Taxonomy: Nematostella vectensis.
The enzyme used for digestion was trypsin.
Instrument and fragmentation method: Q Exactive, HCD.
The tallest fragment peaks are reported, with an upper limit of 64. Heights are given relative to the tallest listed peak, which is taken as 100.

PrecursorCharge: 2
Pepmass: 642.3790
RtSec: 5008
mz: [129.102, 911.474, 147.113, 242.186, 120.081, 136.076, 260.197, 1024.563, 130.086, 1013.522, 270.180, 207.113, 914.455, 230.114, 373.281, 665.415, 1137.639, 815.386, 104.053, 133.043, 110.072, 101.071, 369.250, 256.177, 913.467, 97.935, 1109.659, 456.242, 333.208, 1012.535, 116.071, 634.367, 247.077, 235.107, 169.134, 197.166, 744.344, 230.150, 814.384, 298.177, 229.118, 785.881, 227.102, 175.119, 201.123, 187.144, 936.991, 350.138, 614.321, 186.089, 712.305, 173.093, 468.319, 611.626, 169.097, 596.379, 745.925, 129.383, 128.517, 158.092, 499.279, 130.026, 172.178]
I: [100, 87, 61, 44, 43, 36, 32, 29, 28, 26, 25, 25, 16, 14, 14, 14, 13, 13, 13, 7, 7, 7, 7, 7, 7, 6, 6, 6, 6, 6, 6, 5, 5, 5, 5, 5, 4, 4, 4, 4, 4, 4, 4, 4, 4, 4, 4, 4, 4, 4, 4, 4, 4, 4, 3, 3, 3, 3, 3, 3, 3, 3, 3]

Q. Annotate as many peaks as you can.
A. 147.11: y1+ +K, 260.20: y2+ +L, 373.28: y3+ +I, 256.18: b2+ +RV, 665.42: b6+, 333.21: b6++, 911.47: b8+ +MD, 456.24: b8++, 1024.56: b9+ +I, 1137.64: b10+ +L, 129.10: y1-H2O+, 130.09: y1-NH3+, 242.19: y2-H2O+, 101.07: imm Q, 104.05: imm M

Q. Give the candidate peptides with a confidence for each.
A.
1) RVPQLAMDILK (0.98)

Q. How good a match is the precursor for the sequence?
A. The theoretical value, m/z 642.3788, yields a relative error of +0.2 ppm.

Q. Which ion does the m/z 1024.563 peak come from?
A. The identity of the m/z 1024.563 peak is b9+: the first 9 residues (RVPQLAMDI), charge 1+.